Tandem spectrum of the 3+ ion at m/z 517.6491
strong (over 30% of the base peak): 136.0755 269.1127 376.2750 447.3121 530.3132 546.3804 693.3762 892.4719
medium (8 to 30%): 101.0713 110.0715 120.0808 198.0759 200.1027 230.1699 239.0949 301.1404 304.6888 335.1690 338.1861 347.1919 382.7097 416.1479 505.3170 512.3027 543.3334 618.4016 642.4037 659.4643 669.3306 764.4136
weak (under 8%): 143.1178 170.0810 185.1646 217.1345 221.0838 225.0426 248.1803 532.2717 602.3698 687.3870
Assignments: {"376.2750": "y1", "447.3121": "y2", "546.3804": "y3", "659.4643": "y4", "530.3132": "b4", "693.3762": "b5", "764.4136": "b6", "892.4719": "b7", "512.3027": "b4-H2O", "200.1027": "internal-AQ", "101.0713": "imm Q", "136.0755": "imm Y", "230.1699": "intact tag"}
Likeliest peptide: (tmt)-AAGTYAQLVAK(tmt)
How sure: 0.99
Other contenders: none
Modified residues: a TMT 6/10/11-plex tag on the N-terminus and a TMT 6/10/11-plex tag on K11 | Elemental formula: C65[13C]8H121N15[15N]2O19 | Mass error: +1.4 ppm | Matched intensity: 59% | Bond coverage: 7 of 10 | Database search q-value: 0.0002 | Protein: Large ribosomal subunit protein uL2 (rplB, A0A6P1ZCN1) | Observed mass: 1549.925 Da | Stretches of unproven order: A1-T4
Probably mixed in: (tmt)-LEAVLEHEEVR, 3+, precursor 518.29. Ions: y4 532.2717, b3 543.3334, b4 642.4037, y5 669.3306

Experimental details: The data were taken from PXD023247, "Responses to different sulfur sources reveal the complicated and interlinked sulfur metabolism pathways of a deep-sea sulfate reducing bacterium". Species of origin: Oceanidesulfovibrio marinus. Sample details: run type: fraction series; strain: CS1; material: cells. Proteolysis: trypsin. Peptides were fragmented with HCD and the spectra were recorded on Q Exactive Plus.